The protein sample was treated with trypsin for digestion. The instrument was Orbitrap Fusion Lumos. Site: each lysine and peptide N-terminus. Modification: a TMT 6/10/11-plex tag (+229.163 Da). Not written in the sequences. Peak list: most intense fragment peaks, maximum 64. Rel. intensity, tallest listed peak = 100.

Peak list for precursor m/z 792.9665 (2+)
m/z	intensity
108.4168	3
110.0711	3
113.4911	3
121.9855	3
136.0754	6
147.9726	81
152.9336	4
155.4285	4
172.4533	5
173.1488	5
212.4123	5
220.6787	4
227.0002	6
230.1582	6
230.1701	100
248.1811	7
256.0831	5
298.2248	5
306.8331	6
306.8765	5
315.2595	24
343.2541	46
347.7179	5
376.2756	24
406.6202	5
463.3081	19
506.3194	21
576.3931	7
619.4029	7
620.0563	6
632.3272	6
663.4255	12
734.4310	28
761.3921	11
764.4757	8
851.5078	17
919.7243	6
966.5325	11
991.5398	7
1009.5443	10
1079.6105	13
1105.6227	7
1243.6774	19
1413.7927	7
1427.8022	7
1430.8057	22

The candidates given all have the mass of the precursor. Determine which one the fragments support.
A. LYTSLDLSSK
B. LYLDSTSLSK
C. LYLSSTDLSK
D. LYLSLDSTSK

B - LYLDSTSLSK. The counts of b and y ions that match are 6 for A, 13 for B, 9 for C and 7 for D.

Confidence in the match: 99%
Annotation:
mz,ion
136.08,Imm-Y
230.17,cleaved tag
315.26,a1
343.25,b1
376.28,y1
463.31,y2
506.32,b2
576.39,y3
619.40,b3
663.43,y4
734.43,b4
764.48,y5
851.51,y6
966.53,y7
991.54,b7-H2O
1009.54,b7
1079.61,y8